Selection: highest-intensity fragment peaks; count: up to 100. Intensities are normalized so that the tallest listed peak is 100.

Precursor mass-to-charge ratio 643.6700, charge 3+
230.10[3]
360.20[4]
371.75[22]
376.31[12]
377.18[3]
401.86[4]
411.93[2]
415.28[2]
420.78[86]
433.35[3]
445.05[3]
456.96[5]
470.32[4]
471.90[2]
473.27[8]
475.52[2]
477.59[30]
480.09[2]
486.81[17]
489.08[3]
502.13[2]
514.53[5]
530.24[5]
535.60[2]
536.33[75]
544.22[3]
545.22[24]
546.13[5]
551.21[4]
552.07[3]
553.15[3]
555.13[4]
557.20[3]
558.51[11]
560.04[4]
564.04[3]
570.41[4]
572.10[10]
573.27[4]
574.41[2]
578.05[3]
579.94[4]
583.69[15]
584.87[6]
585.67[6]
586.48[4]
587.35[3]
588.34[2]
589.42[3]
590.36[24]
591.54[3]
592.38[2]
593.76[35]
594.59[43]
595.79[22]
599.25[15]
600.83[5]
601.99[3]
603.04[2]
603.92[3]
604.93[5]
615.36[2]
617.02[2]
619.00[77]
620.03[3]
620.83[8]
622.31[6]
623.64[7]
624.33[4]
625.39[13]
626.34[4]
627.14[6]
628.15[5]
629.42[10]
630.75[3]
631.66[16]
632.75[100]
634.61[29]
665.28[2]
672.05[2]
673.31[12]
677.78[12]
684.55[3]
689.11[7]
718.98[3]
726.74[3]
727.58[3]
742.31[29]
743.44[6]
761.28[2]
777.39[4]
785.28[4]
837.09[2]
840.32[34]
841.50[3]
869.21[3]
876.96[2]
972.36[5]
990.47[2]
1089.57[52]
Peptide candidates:
1) (tmt)-GADSELSTVPS(ph)VTK(tmt) (confidence 85%)
2) (tmt)-GADSELSTVPSVT(ph)K(tmt) (confidence 15%)
Mods: a TMT 6/10/11-plex tag on the N-terminus, phosphorylation on S11 and a TMT 6/10/11-plex tag on K14
Elemental formula: C74[13C]8H140N17[15N]2O31P
Monoisotopic mass: 1927.9909 Da
Bond coverage: 7 of 13
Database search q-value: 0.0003
From protein: 28S rRNA (cytosine(4447)-C(5))-methyltransferase (NOP2, P46087)
Taxon: Homo sapiens
Observed mass: 1927.988 Da
Residues whose order the peaks leave open: G1-D3, S4-E5, L6-T8, S11-V12
Annotation under the best match:
371.75  y5-H3PO4 2+
376.31  y1
377.18  y1 isotope
420.78  y5 2+
473.27  b3
477.59  y2
486.81  b8-H2O 2+
536.33  b9-H2O 2+
545.22  b9 2+
558.51  y3-H2O
572.10  y9-H3PO4 2+
593.76  b10 2+
620.83  y9 2+
677.78  b12-H3PO4 2+ or b11 2+
742.31  y5-H3PO4
840.32  y5
990.47  b8
1089.57  b9

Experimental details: The sample was sourced from Homo sapiens. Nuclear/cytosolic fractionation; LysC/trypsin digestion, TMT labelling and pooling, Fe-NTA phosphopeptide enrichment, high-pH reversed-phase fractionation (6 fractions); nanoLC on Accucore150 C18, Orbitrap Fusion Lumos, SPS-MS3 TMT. Recorded for this sample: strain: HEK293T; material: cells; extract: phosphopeptide enrichment (Fe-NTA); fraction: 5. Proteins were proteolysed with trypsin. Acquired on Orbitrap Fusion Lumos with CID. Low-resolution MS/MS; allow 0.5 m/z on fragment masses.